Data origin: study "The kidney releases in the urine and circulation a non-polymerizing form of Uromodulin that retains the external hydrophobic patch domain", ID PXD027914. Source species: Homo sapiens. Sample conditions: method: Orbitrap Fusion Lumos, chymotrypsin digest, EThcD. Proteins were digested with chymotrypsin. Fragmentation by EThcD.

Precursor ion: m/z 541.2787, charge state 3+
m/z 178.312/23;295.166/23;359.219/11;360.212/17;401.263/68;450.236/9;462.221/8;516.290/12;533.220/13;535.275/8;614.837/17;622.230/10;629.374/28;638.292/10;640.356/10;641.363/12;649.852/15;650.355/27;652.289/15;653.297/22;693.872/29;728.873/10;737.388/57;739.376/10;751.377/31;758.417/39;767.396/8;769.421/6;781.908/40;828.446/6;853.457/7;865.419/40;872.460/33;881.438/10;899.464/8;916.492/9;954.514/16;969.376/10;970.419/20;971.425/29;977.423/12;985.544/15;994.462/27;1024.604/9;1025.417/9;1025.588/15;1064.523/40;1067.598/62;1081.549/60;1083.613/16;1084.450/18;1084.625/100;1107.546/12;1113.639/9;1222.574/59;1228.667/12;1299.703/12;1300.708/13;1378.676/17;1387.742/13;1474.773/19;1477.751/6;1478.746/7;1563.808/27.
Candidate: QVRDIENLKDASSF
Probability: 0.99
Other possibilities: nothing close
Chemical formula: C69H112N20O25; Explained intensity: 46%; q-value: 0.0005; Species: Homo sapiens
Explained peaks: 401.263 [c3] | 516.290 [c4] | 535.275 [precursor-18^3] | 614.837 [c10^2] | 629.374 [c5] | 638.292 [z6] | 650.355 [c11^2] | 693.872 [c12^2] | 728.873 [b13^2] | 737.388 [c13^2] | 739.376 [z13^2] | 751.377 [z7] | 758.417 [c6] | 767.396 [y7] | 865.419 [z8] | 872.460 [c7] | 881.438 [y8] | 985.544 [c8] | 994.462 [z9] | 1107.546 [z10] | 1113.639 [c9] | 1222.574 [z11] | 1228.667 [c10] | 1299.703 [c11] | 1300.708 [c11 iso1] | 1378.676 [z12] | 1477.751 [z13] | 1478.746 [z13+1]